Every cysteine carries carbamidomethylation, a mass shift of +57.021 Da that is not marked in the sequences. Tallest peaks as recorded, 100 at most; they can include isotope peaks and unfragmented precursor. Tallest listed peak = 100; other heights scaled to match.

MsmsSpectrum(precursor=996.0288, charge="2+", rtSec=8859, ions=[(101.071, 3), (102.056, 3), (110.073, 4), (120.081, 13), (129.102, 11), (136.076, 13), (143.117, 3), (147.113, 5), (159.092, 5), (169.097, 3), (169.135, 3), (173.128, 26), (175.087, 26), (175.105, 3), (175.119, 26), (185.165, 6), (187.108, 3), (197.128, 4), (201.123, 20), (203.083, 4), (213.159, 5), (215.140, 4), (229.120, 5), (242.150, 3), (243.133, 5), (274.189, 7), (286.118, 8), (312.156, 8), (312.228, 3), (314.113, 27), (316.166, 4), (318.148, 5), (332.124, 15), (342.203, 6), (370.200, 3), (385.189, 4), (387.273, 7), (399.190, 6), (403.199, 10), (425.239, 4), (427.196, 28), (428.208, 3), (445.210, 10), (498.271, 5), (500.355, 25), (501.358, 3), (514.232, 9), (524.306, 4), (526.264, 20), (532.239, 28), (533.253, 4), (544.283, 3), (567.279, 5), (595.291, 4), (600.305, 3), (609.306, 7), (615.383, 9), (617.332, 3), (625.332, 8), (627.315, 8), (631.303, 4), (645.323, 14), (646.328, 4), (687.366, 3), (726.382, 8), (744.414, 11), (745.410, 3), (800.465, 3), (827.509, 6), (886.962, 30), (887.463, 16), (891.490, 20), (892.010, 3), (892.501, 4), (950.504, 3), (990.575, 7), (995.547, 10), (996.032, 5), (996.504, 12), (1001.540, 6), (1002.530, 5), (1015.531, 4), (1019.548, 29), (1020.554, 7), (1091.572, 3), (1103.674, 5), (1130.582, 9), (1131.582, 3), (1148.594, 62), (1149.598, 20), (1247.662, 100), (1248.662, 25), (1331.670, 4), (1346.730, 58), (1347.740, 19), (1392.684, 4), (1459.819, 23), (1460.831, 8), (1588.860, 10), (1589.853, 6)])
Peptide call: SLW[Oxidation]ELVVEQFEDLLVR, strong, 90%
PTMs: oxidation on W3 | Formula: C92H143N21O28 | Calculated mass: 1990.0411 Da | Precursor mass error: +1.0 ppm | Order not fixed by the main ion series: S1-L2, F10-E11
Labelled peaks: 1247.66 y10, 1148.59 y9, 1346.73 y11, 886.96 y14-H2O 2+, 1019.55 y8, 532.24 b4, 427.20 internal-LW[Oxidation]E-H2O, 314.11 internal-W[Oxidation]E-H2O, 175.12 y1, 173.13 a2, 500.36 y4, 1248.66 y10 isotope, 1459.82 y12, 1149.60 y9 isotope, 201.12 b2, 891.49 y7, 1347.74 y11 isotope, 887.46 y14-H2O 2+ isotope, 332.12 internal-W[Oxidation]E, 645.32 b5, 120.08 imm. F, 403.20 b3, 1588.86 y13, 445.21 internal-LW[Oxidation]E, 514.23 b4-H2O, 615.38 y5, 1130.58 y9-H2O, 627.32 b5-H2O, 726.38 b6-H2O, 1460.83 y12 isotope, 274.19 y2, 387.27 y3, 1020.55 y8 isotope, 1001.54 y8-H2O, 185.17 internal-LV-CO, 342.20 internal-ELV, 1589.85 y13 isotope, 996.03 precursor 2+, 229.12 internal-VE, 243.13 internal-EL, 1002.53 y8-NH3, 159.09 imm. W, 213.16 internal-LV, 385.19 b3-H2O, 892.50 y7 isotope, 215.14 internal-EL-CO, 646.33 b5 isotope, 316.17 internal-LW[Oxidation], 501.36 y4 isotope, 102.06 imm. E, 1131.58 y9-H2O isotope, 617.33 a5, 101.07 imm. Q, 312.23 internal-LVV

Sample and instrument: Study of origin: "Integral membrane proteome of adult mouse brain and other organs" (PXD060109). Sample species: Mus musculus. Sample details: genotype: wild type; material: skeletal muscle; extract: integral membrane fraction (carbonate-extracted); time: adult. Protein cleavage by trypsin.